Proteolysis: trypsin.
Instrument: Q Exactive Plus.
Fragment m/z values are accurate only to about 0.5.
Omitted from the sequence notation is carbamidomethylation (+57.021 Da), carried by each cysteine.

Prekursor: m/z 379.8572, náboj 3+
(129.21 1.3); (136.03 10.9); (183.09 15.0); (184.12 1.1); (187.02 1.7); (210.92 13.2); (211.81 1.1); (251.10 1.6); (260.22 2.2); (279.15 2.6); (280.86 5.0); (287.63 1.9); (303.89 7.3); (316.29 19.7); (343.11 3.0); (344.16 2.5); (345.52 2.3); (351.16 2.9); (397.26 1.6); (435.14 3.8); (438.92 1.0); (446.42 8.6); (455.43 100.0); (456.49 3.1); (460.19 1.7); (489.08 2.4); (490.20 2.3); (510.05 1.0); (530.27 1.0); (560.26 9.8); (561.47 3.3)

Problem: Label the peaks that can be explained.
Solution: y2+ 260.22, y4+ 560.26, y5++ 316.29, y7++ 455.43, y7-H2O++ 446.42, imm. Y 136.03

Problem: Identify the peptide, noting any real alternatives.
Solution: EVYDAYHIK
ID confidence: confident